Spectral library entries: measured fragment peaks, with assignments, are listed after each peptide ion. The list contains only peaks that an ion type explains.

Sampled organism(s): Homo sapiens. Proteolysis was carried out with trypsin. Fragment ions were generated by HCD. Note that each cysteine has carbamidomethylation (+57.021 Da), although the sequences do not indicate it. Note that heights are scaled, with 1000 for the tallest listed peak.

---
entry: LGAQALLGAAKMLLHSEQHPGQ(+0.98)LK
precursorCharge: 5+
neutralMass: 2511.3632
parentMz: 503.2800
mz_values: [110.071, 129.065, 129.102, 130.086, 143.117, 147.112, 155.081, 157.133, 171.112, 185.128, 200.102, 200.139, 242.149, 242.185, 251.149, 257.124, 260.196, 271.139, 272.160, 284.122, 313.186, 328.161, 353.180, 370.208, 371.228, 397.205, 441.240, 446.259, 482.196, 512.758, 536.319, 537.304, 543.312, 554.324, 581.287, 615.990, 637.829, 638.328, 653.685, 680.370, 691.379, 691.716, 694.370, 715.062, 759.886, 791.405, 808.433, 923.480, 937.474, 1024.502, 1161.560]
intensity_values: [732, 306, 1000, 220, 197, 347, 235, 419, 789, 340, 325, 129, 287, 140, 124, 293, 616, 141, 313, 357, 329, 260, 200, 66, 68, 242, 335, 151, 67, 161, 107, 132, 972, 155, 248, 590, 130, 196, 457, 174, 115, 168, 162, 237, 277, 67, 66, 219, 122, 336, 168]
label: ["immonium H", "internal GA", "y1-H2O+", "y1-NH3+", "a2+", "y1+", "internal PG", "internal AL-CO", "b2+", "internal AL", "internal AQ", "internal AK", "b3+", "y2-H2O+", "internal LH", "internal GAQ", "y2+", "internal AQA", "y5++", "internal PGQ(+0.98)", "internal QAL", "internal GAQA", "b4-NH3+", "b4+", "y3-H2O+", "internal PGQ(+0.98)L", "b5+", "y4+", "internal HSEQ", "y9++", "b6-H2O+", "b6-NH3+", "y5+", "b6+", "y10++", "y17+++", "y11++", "y11++ 13C", "y18+++", "y6+", "y19+++", "y19+++ 13C", "y12++", "y20+++", "y13++", "y7-NH3+", "y7+", "y17++", "y8+", "y9+", "y10+"]
Chance of being right: 99%

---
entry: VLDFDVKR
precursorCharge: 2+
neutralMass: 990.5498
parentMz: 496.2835
mz_values: [120.082, 158.093, 175.120, 185.166, 201.125, 213.160, 229.119, 235.109, 263.103, 303.216, 328.189, 332.694, 378.133, 390.209, 402.284, 446.750, 517.308, 664.381, 761.400, 762.389, 779.408, 892.491]
intensity_values: [232, 13, 316, 542, 55, 122, 31, 68, 17, 28, 31, 83, 30, 67, 323, 78, 166, 362, 25, 31, 1000, 174]
label: ["immonium F", "y1-NH3+", "y1+", "a2+", "internal LD-CO", "b2+", "internal LD", "internal DF-CO", "internal DF", "y2+", "b3+", "y5++", "internal DFD", "y6++", "y3+", "y7++", "y4+", "y5+", "y6-H2O+", "y6-NH3+", "y6+", "y7+"]
Chance of being right: 99%

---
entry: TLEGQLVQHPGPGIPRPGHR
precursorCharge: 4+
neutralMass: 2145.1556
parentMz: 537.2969
mz_values: [155.081, 169.061, 175.119, 186.087, 187.071, 187.144, 197.127, 212.103, 215.139, 242.149, 243.134, 266.124, 297.119, 299.169, 312.178, 315.131, 341.217, 428.211, 466.251, 522.294, 570.821, 639.344, 644.677, 694.872, 702.375, 703.378, 752.915, 809.456, 1140.638]
intensity_values: [24, 32, 239, 139, 20, 1000, 36, 22, 224, 26, 37, 22, 130, 29, 20, 118, 21, 34, 25, 82, 380, 142, 63, 92, 34, 148, 27, 65, 22]
label: ["internal PG", "internal EG-H2O", "y1+", "internal GQ", "internal EG", "a2+", "b2-H2O+", "internal GPG", "b2+", "internal QL", "internal LE", "internal QH", "internal EGQ-H2O", "internal GQL", "y2+", "internal EGQ", "internal QLV", "internal LEGQ", "y4+", "y10++", "y11++", "y12++", "y18+++", "y13-NH3++", "y6-NH3+", "y13++", "y14++", "y15++", "y11+"]
Chance of being right: 99%